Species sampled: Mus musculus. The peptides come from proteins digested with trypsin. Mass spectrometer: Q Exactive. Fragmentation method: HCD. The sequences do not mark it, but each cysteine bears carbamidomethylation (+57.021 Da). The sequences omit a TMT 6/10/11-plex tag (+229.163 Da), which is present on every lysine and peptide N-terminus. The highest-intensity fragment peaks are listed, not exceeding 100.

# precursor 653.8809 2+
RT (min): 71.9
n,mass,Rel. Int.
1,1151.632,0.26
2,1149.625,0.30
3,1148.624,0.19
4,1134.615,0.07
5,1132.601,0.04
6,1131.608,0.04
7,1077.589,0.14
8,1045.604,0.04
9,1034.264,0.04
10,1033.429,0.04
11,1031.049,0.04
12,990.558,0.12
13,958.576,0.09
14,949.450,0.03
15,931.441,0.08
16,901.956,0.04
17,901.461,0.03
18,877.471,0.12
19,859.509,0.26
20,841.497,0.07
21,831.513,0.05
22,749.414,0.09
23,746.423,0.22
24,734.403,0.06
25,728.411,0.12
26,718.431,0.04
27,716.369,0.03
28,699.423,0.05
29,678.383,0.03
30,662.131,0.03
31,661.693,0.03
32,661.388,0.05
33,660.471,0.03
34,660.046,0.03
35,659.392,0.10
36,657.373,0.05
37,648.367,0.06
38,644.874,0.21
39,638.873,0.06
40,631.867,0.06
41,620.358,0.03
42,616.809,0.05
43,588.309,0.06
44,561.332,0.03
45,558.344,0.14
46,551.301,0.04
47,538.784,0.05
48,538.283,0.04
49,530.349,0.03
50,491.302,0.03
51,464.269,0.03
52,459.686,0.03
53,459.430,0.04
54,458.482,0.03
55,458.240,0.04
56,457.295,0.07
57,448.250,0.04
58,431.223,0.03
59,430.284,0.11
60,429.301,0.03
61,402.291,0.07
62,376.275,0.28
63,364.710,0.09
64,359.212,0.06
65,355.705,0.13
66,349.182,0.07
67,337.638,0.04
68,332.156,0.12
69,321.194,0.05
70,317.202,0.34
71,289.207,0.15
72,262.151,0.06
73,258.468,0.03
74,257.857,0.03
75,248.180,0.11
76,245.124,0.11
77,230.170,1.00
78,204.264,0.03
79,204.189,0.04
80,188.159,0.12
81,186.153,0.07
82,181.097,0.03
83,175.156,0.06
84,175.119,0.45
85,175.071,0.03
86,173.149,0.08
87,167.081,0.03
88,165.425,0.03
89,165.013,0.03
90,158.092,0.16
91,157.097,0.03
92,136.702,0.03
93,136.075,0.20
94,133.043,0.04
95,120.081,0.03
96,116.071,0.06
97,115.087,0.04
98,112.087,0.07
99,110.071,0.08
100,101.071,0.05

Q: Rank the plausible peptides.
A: SLQTSLVSSR
Confidence: 0.99

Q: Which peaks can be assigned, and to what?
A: imm(Q) (101.071), imm(R-NH3) (112.087), y1-NH3+ (158.092), y1+ (175.119), intact tag (230.170), y2-NH3+ (245.124), y2+ (262.151), a1+ (289.207), b1+ (317.202), y3-NH3+ (332.156), y3+ (349.182), a2+ (402.291), b2+ (430.284), y4-NH3+ (431.223), y4+ (448.250), a3+ (530.349), b3+ (558.344), y5+ (561.332), parent-H2O++ (644.874), y6+ (648.367), b4+ (659.392), a5+ (718.431), b5-H2O+ (728.411), b5+ (746.423), y7+ (749.414), a6+ (831.513), b6-H2O+ (841.497), b6+ (859.509), y8+ (877.471), b7+ (958.576), y9+ (990.558), b8+ (1045.604)

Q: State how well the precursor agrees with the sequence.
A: The calculated m/z equals 653.8800; accordingly, the error equals +1.3 ppm.